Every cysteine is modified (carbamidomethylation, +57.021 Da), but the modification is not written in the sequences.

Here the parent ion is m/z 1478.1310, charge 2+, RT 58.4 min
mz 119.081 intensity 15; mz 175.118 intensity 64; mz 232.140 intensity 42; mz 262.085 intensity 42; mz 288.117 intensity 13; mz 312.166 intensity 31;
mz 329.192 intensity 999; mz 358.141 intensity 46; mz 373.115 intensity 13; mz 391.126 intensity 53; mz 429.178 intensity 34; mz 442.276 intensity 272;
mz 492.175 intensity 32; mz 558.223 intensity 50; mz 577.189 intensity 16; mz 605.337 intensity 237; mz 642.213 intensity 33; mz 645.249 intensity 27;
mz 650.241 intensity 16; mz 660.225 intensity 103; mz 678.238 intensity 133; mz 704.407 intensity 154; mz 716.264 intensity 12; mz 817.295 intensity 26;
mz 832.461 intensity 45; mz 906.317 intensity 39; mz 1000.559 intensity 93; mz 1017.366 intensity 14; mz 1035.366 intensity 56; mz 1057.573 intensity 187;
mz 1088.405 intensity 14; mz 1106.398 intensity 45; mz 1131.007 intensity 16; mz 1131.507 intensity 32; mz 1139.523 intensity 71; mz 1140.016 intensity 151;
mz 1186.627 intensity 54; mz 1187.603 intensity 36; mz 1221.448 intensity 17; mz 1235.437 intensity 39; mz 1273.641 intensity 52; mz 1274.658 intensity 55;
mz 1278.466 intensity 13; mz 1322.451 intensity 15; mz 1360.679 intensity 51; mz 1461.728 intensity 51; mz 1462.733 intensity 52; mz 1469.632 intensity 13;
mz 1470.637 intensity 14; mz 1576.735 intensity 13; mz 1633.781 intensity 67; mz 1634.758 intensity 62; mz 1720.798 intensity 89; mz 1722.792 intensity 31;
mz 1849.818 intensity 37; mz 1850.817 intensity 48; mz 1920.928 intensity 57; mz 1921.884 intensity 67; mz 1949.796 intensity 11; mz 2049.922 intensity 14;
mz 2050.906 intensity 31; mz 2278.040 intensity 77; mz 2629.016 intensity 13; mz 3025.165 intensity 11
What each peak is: 175.12 [y1 +R], 232.14 [y2 +G], 329.19 [y3 +P], 442.28 [y4 +L], 605.34 [y5 +Y], 704.41 [y6 +V], 832.46 [y7 +Q], 1000.56 [y9 +PA], 1057.57 [y10 +G], 1186.63 [y11 +E], 1273.64 [y12 +S], 1360.68 [y13 +S], 1461.73 [y14 +T], 1576.74 [y15 +D], 1633.78 [y16 +G], 1720.80 [y17 +S], 2049.92 [y20 +EAE], 2278.04 [y22 +PM], 1139.52 [y22 2+], 262.09 [b2 +TC], 391.13 [b3 +E], 492.18 [b4 +T], 678.24 [b6 +GE], 906.32 [b8 +PM], 1035.37 [b9 +E], 1106.40 [b10 +A], 1235.44 [b11 +E], 312.17 [y3-NH3], 1131.01 [y22-NH3 2+], 373.12 [b3-H2O], 660.23 [b6-H2O], 1017.37 [b9-H2O], 1088.41 [b10-H2O], 650.24 [a6], 1469.63 [precursor-NH3 2+], 288.12 [int(ETG)], 358.14 [int(EPM)], 429.18 [int(PMEA)], 558.22 [int(PMEAE)], 645.25 [int(PMEAES)], 1131.51 [y22-NH3 2+ isotope], 1140.02 [y22 2+ isotope], 1462.73 [y14 isotope]
Putative peptide: TCETGEPMEAESGDTSSEGPAQVYLPGR - 99%
Chemical formula: C120H187N33O50S2
Theoretical neutral mass: 2954.2546 Da
Explained intensity: 86%
Bond coverage: 23 of 27
Protein match: Glutamate-rich WD repeat-containing protein 1 (GRWD1, Q9BQ67)
Position in protein: 10-37
Organism: Homo sapiens
Measured neutral mass: 2954.247 Da
Order taken from the database: T1-C2, G5-E6, P7-M8, P20-A21

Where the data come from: The analysed material came from Homo sapiens. Proteolytic enzyme: trypsin. Fragmentation | HCD.